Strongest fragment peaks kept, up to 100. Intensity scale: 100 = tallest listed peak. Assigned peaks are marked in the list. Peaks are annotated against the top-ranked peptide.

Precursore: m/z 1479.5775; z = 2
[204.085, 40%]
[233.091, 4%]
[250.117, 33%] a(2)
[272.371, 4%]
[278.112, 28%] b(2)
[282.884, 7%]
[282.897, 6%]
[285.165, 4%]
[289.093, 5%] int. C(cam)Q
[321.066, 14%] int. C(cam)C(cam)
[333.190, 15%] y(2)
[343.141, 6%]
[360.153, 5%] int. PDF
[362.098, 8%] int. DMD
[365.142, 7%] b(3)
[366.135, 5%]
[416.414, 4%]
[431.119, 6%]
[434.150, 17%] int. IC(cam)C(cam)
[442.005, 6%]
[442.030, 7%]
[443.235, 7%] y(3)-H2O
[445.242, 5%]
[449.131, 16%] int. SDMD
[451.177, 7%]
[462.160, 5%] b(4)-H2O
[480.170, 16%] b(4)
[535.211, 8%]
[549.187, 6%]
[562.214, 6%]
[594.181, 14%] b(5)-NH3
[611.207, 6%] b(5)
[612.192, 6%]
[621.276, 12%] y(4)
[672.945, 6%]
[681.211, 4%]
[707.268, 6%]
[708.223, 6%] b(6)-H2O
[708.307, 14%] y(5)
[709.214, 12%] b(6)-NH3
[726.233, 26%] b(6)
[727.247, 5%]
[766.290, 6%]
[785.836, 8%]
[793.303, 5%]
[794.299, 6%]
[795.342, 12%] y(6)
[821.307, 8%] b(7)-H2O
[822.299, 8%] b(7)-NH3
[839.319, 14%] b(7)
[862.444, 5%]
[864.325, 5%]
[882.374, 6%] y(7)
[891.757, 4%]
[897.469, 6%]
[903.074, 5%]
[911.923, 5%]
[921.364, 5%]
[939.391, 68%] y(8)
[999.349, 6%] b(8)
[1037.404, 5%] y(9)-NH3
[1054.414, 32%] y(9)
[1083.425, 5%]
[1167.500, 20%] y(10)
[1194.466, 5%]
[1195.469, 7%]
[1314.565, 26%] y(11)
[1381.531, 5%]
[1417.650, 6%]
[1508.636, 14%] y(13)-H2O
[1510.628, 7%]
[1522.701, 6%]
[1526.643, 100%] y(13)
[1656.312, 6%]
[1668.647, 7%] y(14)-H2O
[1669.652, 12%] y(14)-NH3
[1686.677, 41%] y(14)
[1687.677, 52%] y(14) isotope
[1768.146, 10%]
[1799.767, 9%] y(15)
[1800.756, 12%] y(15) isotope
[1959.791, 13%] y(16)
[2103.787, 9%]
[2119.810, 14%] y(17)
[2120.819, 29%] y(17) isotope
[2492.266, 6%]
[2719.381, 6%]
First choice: NYSDMDIC(cam)C(cam)LC(cam)PDFLDGSSSC(cam)QWK
Confidence: secure
Chemical formula: C122H180N32O44S5
Theoretical neutral mass: 2957.1435 Da
Mass error: -1.0 ppm
Intensity explained: 73%
Bond coverage: 19 of 23
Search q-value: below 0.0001
Protein's organism: Sparus aurata
Neutral mass: 2957.140 Da

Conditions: Sample organism: Sparus aurata. Recorded for this sample: material: skin mucus; treatment: repeated net-handling. Digestion was done with trypsin. The peptides were measured on Q Exactive.